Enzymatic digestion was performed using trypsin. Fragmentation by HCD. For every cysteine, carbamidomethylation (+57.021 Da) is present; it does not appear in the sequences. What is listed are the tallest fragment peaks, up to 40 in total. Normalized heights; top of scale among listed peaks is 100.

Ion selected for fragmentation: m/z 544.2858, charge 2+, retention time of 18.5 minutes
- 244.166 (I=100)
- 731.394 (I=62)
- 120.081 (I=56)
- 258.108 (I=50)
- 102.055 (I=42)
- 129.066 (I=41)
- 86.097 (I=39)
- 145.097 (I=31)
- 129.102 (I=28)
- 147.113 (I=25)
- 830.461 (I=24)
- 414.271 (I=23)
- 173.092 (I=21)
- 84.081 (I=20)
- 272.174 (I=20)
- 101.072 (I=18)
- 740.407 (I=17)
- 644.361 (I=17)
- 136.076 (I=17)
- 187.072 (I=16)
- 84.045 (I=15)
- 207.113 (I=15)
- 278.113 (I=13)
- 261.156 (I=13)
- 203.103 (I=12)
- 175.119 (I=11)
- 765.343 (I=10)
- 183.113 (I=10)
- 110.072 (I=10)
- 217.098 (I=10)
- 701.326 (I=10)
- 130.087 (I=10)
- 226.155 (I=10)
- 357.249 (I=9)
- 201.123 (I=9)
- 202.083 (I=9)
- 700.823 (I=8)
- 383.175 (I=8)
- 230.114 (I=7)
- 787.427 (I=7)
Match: AGEVSTEGPLK
Certainty: probable
Elemental formula: C46H78N12O18; Monoisotopic mass: 1086.5557 Da; Precursor mass error: +1.2 ppm; Explained intensity: 49%; Backbone bonds with an ion: 7 of 10; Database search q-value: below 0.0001
Assigned peaks: 84.045 = imm. E-H2O, 84.081 = imm. K-NH3, 86.097 = imm. L/I, 101.072 = a2, 102.055 = imm. E, 129.066 = b2, 129.102 = y1-H2O, 130.087 = y1-NH3, 147.113 = y1, 230.114 = a3, 258.108 = b3, 357.249 = y3, 414.271 = y4, 644.361 = y6, 731.394 = y7, 830.461 = y8